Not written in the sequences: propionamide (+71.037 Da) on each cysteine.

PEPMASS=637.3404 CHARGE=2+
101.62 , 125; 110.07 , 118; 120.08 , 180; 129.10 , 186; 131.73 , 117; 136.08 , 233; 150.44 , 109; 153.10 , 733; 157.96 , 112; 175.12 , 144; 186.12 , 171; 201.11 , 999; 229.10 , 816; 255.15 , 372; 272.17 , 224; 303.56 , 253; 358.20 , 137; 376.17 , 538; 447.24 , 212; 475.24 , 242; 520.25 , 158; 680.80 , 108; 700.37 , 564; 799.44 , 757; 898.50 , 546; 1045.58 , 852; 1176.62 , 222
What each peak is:
* 201.11 = a2
* 1045.58 = y9
* 229.10 = b2
* 799.44 = y7
* 700.37 = y6
* 898.50 = y8
* 376.17 = b3
* 255.15 = y2-NH3
* 475.24 = b4
* 272.17 = y2
* 1176.62 = y10
* 447.24 = a4
* 120.08 = Imm-F
* 175.12 = y1
First choice: PMFVVNTNVPR - very strong
Molecular formula: C57H92N16O15S | Theoretical neutral mass: 1272.6649 Da | Matched intensity: 72% | Bonds covered: 7 of 10 | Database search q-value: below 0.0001 | Source protein: Macrophage migration inhibitory factor (MIF, P80177) | Position in protein: 2-12 | Precursor neutral mass: 1272.666 Da | Order taken from the database: N6-V9

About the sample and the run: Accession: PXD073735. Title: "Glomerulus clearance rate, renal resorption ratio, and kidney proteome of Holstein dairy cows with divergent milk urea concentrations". The sample was prepared from Bos taurus. Conditions of this sample: strain: German Holstein; material: kidney cortex and medulla; medium: total mixed ration, 15% crude protein. Proteins were cut into peptides with trypsin. The measurements were made on Q Exactive HF.